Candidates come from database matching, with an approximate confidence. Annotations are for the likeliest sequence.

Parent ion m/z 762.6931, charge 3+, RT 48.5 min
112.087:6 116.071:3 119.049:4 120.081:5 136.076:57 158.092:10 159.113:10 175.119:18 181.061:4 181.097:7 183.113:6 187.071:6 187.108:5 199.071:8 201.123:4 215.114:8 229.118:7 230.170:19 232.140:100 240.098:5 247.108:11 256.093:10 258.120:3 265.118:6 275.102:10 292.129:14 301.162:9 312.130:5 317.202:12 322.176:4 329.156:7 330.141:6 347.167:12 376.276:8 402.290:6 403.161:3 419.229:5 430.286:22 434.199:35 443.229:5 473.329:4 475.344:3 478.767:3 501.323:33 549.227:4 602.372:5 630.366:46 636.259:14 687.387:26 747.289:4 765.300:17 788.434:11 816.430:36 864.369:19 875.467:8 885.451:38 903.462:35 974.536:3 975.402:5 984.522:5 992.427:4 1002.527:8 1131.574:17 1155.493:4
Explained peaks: 175.119 y1; 232.140 y2; 347.167 y3; 434.199 y4; 549.227 y5; 636.259 y6; 765.300 y7; 864.369 y8; 992.427 y9; 1155.493 y10; 317.202 b1; 430.286 b2; 501.323 b3; 630.366 b4; 687.387 b5; 816.430 b6; 903.462 b7; 1002.527 b8; 1131.574 b9; 158.092 y1-NH3; 215.114 y2-NH3; 329.156 y3-H2O; 330.141 y3-NH3; 747.289 y7-H2O; 975.402 y9-NH3; 885.451 b7-H2O; 984.522 b8-H2O; 402.290 a2; 473.329 a3; 602.372 a4; 788.434 a6; 875.467 a7; 974.536 a8; 159.113 internal SV-CO; 187.071 internal EG; 187.108 internal SV; 201.123 internal VE-CO; 229.118 internal VE; 292.129 internal YQ; 112.087 immonium R-NH3; 136.076 immonium Y; 230.170 tag ion
Match: [TMT6plex]-SLAEGESVEYQVESDSDGR 99%
Modifications: a TMT 6/10/11-plex tag on the N-terminus; Intensity explained: 85%; Bond coverage: 18 of 18; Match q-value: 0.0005; Protein: Uncharacterized protein (KIW84_073946, A0A9D4VQJ5); Residues: 44-62; Taxon: Pisum sativum

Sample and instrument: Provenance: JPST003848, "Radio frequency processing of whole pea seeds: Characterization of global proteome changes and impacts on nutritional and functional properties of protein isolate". The sample was sourced from Lathyrus oleraceus subsp. oleraceus. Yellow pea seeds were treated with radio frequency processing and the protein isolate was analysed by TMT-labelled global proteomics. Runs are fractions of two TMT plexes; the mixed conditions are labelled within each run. Recorded for this sample: material: seed protein isolate. The proteins had been digested by trypsin. Mass spectrometer: Q Exactive. Fragmentation method: HCD.